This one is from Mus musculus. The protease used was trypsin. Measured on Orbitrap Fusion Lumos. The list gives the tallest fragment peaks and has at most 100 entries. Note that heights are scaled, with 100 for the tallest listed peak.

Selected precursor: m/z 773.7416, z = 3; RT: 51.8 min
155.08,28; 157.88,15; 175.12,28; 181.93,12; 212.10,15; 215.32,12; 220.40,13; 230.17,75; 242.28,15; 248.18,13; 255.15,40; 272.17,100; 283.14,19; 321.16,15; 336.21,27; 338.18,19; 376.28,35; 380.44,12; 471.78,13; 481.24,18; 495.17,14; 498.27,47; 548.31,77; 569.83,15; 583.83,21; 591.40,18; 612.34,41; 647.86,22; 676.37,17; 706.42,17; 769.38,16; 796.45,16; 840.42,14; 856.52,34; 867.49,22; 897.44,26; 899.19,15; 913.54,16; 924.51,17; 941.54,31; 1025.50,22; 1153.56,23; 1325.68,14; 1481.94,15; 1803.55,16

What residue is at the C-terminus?
R = arginine.

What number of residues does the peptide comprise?
Length: 24 residues.

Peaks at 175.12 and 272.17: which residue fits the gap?
Peak-to-peak difference 97.05; matches proline (P), residue mass 97.05.

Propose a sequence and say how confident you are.
1. (+229.16)-LRGDAAAGPGAGAGAGAAAEPEPR, 0.99

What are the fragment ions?
int(GP) 155.08
y1+ 175.12
int(GPG) 212.10
tag ion 230.17
y2-NH3+ 255.15
y2+ 272.17
int(AGPG) 283.14
b4++ 336.21
y4-NH3+ 481.24
y4+ 498.27
b10++ 548.31
b11++ 583.83
b12++ 612.34
b13++ 647.86
b14++ 676.37
y7+ 769.38
b6-NH3+ 796.45
y8+ 840.42
b7-NH3+ 867.49
y9+ 897.44
a8+ 913.54
b8-NH3+ 924.51
b8+ 941.54
y11+ 1025.50
y13+ 1153.56

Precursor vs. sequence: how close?
The error is +4.3 ppm relative to the theoretical m/z of 773.7383.